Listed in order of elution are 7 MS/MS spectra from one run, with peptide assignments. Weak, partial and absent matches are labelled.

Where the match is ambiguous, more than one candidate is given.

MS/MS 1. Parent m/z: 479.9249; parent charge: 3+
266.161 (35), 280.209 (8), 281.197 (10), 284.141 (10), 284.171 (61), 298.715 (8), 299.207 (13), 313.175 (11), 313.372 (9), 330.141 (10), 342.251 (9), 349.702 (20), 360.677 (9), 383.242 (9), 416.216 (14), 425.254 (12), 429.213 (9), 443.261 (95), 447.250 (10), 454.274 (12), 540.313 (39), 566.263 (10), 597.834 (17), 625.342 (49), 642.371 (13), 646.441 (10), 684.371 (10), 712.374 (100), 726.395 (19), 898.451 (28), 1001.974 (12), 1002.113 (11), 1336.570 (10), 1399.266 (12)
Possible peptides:
#1 KAVSGPWSGNAVHK (99%)
Elemental formula: C64H100N20O18; Share of listed intensity explained: 72%; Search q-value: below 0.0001; Observed mass: 1436.753 Da; Order not shown by the fragments: K1-V3, S4-G5, G9-N10, H13-K14
Peak identities:
266.161 35 y2-H2O+
280.209 8 unknown
281.197 10 b3-H2O+
284.141 10 internal-PW
284.171 61 y2+
298.715 8 unknown
299.207 13 b3+
313.175 11 y6++
313.372 9 unknown
330.141 10 internal-SGNA
342.251 9 unknown
349.702 20 unknown
360.677 9 unknown
383.242 9 y3+
416.216 14 unknown
425.254 12 b5-H2O+
429.213 9 unknown
443.261 95 b5+
447.250 10 unknown
454.274 12 y4+
540.313 39 b6+
566.263 10 unknown
597.834 17 unknown
625.342 49 y6+
642.371 13 unknown
646.441 10 unknown
684.371 10 unknown
712.374 100 y7+
726.395 19 b7+
898.451 28 y8+
1001.974 12 unknown
1002.113 11 unknown
1336.570 10 unknown
1399.266 12 unknown

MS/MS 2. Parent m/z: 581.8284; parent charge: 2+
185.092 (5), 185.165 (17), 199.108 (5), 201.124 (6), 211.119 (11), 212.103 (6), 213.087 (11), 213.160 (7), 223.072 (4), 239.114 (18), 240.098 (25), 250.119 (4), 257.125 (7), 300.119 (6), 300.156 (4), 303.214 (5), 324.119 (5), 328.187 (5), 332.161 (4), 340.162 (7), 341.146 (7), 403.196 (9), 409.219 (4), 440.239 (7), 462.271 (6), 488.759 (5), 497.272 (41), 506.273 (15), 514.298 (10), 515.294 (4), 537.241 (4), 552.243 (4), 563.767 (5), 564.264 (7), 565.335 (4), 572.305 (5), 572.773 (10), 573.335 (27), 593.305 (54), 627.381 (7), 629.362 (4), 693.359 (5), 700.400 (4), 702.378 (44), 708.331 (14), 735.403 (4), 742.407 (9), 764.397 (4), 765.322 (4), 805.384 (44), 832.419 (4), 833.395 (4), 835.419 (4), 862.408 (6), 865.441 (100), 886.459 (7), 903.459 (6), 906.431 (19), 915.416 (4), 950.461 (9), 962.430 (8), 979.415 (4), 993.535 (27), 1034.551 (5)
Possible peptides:
#1 KGELGSPYAIK (90%)
Elemental formula: C53H87N13O16; Share of listed intensity explained: 3%; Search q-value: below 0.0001; Observed mass: 1161.642 Da; Order not shown by the fragments: G2-L4, G5-S6, P7-Y8, I10-K11
Peak identities:
185.092 5 unknown
185.165 17 unknown
199.108 5 unknown
201.124 6 unknown
211.119 11 unknown
212.103 6 unknown
213.087 11 unknown
213.160 7 unknown
223.072 4 unknown
239.114 18 unknown
240.098 25 unknown
250.119 4 unknown
257.125 7 unknown
300.119 6 unknown
300.156 4 unknown
303.214 5 unknown
324.119 5 unknown
328.187 5 unknown
332.161 4 unknown
340.162 7 unknown
341.146 7 unknown
403.196 9 unknown
409.219 4 unknown
440.239 7 unknown
462.271 6 unknown
488.759 5 unknown
497.272 41 unknown
506.273 15 unknown
514.298 10 unknown
515.294 4 unknown
537.241 4 unknown
552.243 4 unknown
563.767 5 unknown
564.264 7 unknown
565.335 4 unknown
572.305 5 b6+
572.773 10 unknown
573.335 27 unknown
593.305 54 unknown
627.381 7 unknown
629.362 4 unknown
693.359 5 unknown
700.400 4 unknown
702.378 44 unknown
708.331 14 unknown
735.403 4 y7+
742.407 9 unknown
764.397 4 unknown
765.322 4 unknown
805.384 44 unknown
832.419 4 b8+
833.395 4 unknown
835.419 4 unknown
862.408 6 unknown
865.441 100 unknown
886.459 7 unknown
903.459 6 b9+
906.431 19 unknown
915.416 4 unknown
950.461 9 unknown
962.430 8 unknown
979.415 4 unknown
993.535 27 unknown
1034.551 5 y10+
Probable co-eluting peptide: VLDAATGQM[+15.9949]LK/2 at m/z 581.81, with 213.160: b2+, 328.187: b3+, 693.359: y6+, 764.397: y7+, 950.461: y9+

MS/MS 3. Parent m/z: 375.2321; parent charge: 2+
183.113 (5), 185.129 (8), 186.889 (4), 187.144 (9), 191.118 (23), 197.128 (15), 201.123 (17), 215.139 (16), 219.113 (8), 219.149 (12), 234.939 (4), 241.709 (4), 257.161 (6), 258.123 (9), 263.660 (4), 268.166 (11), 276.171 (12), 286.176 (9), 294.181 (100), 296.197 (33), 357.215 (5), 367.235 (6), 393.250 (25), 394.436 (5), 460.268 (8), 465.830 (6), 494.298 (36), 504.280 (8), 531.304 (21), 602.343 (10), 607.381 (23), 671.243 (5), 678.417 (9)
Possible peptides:
#1 AALTVFK (99%)
Elemental formula: C36H60N8O9; Share of listed intensity explained: 63%; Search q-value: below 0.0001; Observed mass: 748.450 Da; Order not shown by the fragments: F6-K7
Peak identities:
183.113 5 internal-TV-H2O
185.129 8 internal-AL
186.889 4 unknown
187.144 9 internal-LT-CO
191.118 23 unknown
197.128 15 internal-LT-H2O
201.123 17 internal-TV
215.139 16 internal-LT
219.113 8 unknown
219.149 12 unknown
234.939 4 unknown
241.709 4 unknown
257.161 6 unknown
258.123 9 unknown
263.660 4 unknown
268.166 11 internal-ALT-H2O
276.171 12 y2-H2O+
286.176 9 internal-ALT
294.181 100 y2+
296.197 33 unknown
357.215 5 b4+
367.235 6 unknown
393.250 25 y3+
394.436 5 unknown
460.268 8 unknown
465.830 6 unknown
494.298 36 y4+
504.280 8 unknown
531.304 21 unknown
602.343 10 unknown
607.381 23 y5+
671.243 5 unknown
678.417 9 y6+

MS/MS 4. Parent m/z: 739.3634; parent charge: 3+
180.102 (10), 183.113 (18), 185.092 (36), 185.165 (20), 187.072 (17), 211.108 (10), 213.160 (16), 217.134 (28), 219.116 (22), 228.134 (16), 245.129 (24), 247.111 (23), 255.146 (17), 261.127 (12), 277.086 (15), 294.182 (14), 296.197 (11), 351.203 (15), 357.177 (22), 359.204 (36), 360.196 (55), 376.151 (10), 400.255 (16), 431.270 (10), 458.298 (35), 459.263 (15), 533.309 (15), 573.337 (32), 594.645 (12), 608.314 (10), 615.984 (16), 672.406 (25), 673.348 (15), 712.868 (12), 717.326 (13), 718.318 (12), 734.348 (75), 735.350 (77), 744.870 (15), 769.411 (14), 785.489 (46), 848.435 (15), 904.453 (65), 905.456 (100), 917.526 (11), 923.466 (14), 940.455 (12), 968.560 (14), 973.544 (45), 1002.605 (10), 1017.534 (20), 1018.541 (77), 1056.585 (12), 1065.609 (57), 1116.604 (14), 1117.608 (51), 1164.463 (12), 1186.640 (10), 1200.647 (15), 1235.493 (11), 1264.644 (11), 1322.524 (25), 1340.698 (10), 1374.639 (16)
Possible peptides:
#1 GEPSPFIM[+15.9949]EM[+15.9949]PPYHLPTLK (90%)
Elemental formula: C102H154N22O29S2; Share of listed intensity explained: 12%; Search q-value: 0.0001; Observed mass: 2215.068 Da; Order not shown by the fragments: G1-E2, P3-S4, P5-I7, M8-M10, P12-L15, P16-K19
Peak identities:
180.102 10 unknown
183.113 18 unknown
185.092 36 unknown
185.165 20 unknown
187.072 17 b2+
211.108 10 unknown
213.160 16 unknown
217.134 28 unknown
219.116 22 unknown
228.134 16 unknown
245.129 24 unknown
247.111 23 unknown
255.146 17 unknown
261.127 12 unknown
277.086 15 unknown
294.182 14 unknown
296.197 11 unknown
351.203 15 unknown
357.177 22 unknown
359.204 36 unknown
360.196 55 unknown
376.151 10 unknown
400.255 16 unknown
431.270 10 unknown
458.298 35 y4+
459.263 15 unknown
533.309 15 y9++
573.337 32 unknown
594.645 12 unknown
608.314 10 unknown
615.984 16 unknown
672.406 25 unknown
673.348 15 unknown
712.868 12 y12-CH4SO++
717.326 13 unknown
718.318 12 unknown
734.348 75 unknown
735.350 77 unknown
744.870 15 y12++
769.411 14 unknown
785.489 46 unknown
848.435 15 unknown
904.453 65 unknown
905.456 100 unknown
917.526 11 unknown
923.466 14 y15++
940.455 12 unknown
968.560 14 y8+
973.544 45 unknown
1002.605 10 unknown
1017.534 20 unknown
1018.541 77 unknown
1056.585 12 unknown
1065.609 57 y9+
1116.604 14 unknown
1117.608 51 unknown
1164.463 12 unknown
1186.640 10 unknown
1200.647 15 unknown
1235.493 11 unknown
1264.644 11 unknown
1322.524 25 unknown
1340.698 10 unknown
1374.639 16 unknown
Probable co-eluting peptide: VLM[+15.9949]VLGIPYDSPR/2 at m/z 738.40, with 213.160: b2+, 359.204: y3+, 360.196: b3+, 459.263: b4+, 734.348: y6+, 904.453: y8+, 1017.534: y9+, 1116.604: y10+

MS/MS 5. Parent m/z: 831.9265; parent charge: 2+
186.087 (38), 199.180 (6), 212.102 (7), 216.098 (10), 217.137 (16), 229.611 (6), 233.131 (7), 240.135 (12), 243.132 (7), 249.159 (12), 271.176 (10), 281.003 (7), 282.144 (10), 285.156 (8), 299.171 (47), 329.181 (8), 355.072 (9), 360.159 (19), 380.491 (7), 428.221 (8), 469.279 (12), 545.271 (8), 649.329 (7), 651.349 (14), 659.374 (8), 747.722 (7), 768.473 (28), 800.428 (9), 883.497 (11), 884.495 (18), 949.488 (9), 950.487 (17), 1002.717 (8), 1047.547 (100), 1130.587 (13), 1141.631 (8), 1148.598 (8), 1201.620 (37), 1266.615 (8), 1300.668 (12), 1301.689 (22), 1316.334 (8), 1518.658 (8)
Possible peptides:
#1 NAIVAM[+15.9949]PGLETFLDR (90%)
Elemental formula: C73H119N19O23S; Share of listed intensity explained: 47%; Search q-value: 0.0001; Observed mass: 1661.838 Da; Order not shown by the fragments: N1-A2, V4-A5, G8-E10, T11-R15
Peak identities:
186.087 38 b2+
199.180 6 unknown
212.102 7 unknown
216.098 10 unknown
217.137 16 unknown
229.611 6 unknown
233.131 7 unknown
240.135 12 unknown
243.132 7 unknown
249.159 12 unknown
271.176 10 a3+
281.003 7 unknown
282.144 10 b3-NH3+
285.156 8 unknown
299.171 47 b3+
329.181 8 unknown
355.072 9 unknown
360.159 19 unknown
380.491 7 unknown
428.221 8 unknown
469.279 12 b5+
545.271 8 unknown
649.329 7 unknown
651.349 14 y5+
659.374 8 unknown
747.722 7 unknown
768.473 28 unknown
800.428 9 unknown
883.497 11 unknown
884.495 18 unknown
949.488 9 unknown
950.487 17 y8+
1002.717 8 unknown
1047.547 100 y9+
1130.587 13 y10-CH4SO+
1141.631 8 unknown
1148.598 8 unknown
1201.620 37 y11-CH4SO+
1266.615 8 unknown
1300.668 12 unknown
1301.689 22 unknown
1316.334 8 unknown
1518.658 8 unknown

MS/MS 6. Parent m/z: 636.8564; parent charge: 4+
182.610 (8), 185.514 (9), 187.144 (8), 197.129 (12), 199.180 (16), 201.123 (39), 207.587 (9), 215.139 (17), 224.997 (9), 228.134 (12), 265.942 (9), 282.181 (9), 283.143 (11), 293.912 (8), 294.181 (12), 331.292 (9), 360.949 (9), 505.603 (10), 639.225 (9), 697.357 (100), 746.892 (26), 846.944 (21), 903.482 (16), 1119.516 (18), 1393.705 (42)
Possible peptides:
#1 SLNPLTILTVVPNDHEAELNVKK (60%)
Observed mass: 2543.396 Da
Peak identities:
182.610 8 unknown
185.514 9 unknown
187.144 8 internal-LT-CO
197.129 12 internal-VP
199.180 16 unknown
201.123 39 b2+
207.587 9 unknown
215.139 17 internal-LT
224.997 9 unknown
228.134 12 internal-LN
265.942 9 unknown
282.181 9 unknown
283.143 11 unknown
293.912 8 unknown
294.181 12 unknown
331.292 9 unknown
360.949 9 unknown
505.603 10 unknown
639.225 9 unknown
697.357 100 y12++
746.892 26 y13++
846.944 21 y15++
903.482 16 y16++
1119.516 18 unknown
1393.705 42 y12+

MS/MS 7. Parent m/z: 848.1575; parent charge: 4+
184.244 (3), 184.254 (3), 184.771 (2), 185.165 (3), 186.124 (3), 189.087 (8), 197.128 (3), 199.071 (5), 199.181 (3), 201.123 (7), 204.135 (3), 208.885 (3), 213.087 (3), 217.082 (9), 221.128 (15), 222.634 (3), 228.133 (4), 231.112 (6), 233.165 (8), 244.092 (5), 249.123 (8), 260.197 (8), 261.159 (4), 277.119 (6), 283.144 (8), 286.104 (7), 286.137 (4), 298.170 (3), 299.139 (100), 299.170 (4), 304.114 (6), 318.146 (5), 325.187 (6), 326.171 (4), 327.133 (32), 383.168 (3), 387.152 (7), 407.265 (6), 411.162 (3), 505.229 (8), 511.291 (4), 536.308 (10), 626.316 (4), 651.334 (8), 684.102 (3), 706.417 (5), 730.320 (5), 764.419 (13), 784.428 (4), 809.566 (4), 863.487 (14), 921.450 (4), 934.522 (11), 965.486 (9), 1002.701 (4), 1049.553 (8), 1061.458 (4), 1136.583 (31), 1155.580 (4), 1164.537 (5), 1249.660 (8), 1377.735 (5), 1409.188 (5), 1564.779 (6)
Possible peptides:
#1 YYFTSESVSEGHPDKVADQISDAVLDEFIK (90%)
Elemental formula: C152H225N35O53; Share of listed intensity explained: 75%; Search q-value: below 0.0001; Observed mass: 3388.601 Da; Order not shown by the fragments: F3-D18, I29-K30
Peak identities:
184.244 3 unknown
184.254 3 unknown
184.771 2 unknown
185.165 3 unknown
186.124 3 unknown
189.087 8 internal-TS
197.128 3 unknown
199.071 5 internal-SE-H2O
199.181 3 unknown
201.123 7 internal-IS
204.135 3 y3++
208.885 3 unknown
213.087 3 internal-PD
217.082 9 internal-SE
221.128 15 internal-FT-CO
222.634 3 unknown
228.133 4 unknown
231.112 6 internal-FT-H2O
233.165 8 internal-FI-CO
244.092 5 internal-DQ
249.123 8 internal-FT
260.197 8 y2+
261.159 4 internal-FI
277.119 6 internal-EF
283.144 8 unknown
286.104 7 internal-SES-H2O
286.137 4 internal-VAD
298.170 3 unknown
299.139 100 a2+
299.170 4 unknown
304.114 6 internal-SES
318.146 5 unknown
325.187 6 unknown
326.171 4 y5++
327.133 32 b2+
383.168 3 unknown
387.152 7 unknown
407.265 6 y3+
411.162 3 internal-SEGH
505.229 8 internal-LDEF
511.291 4 internal-PDKVA
536.308 10 y4+
626.316 4 internal-PDKVAD
651.334 8 y5+
684.102 3 unknown
706.417 5 unknown
730.320 5 unknown
764.419 13 y6+
784.428 4 unknown
809.566 4 unknown
863.487 14 y7+
921.450 4 unknown
934.522 11 y8+
965.486 9 unknown
1002.701 4 unknown
1049.553 8 y9+
1061.458 4 unknown
1136.583 31 y10+
1155.580 4 unknown
1164.537 5 unknown
1249.660 8 y11+
1377.735 5 y12+
1409.188 5 unknown
1564.779 6 unknown

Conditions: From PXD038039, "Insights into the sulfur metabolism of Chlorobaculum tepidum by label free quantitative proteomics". Sample: Chlorobaculum tepidum TLS. The sample: material: whole cell lysate; time: 40 hours post incubation. Protease: trypsin. The peptide ions were fragmented by HCD.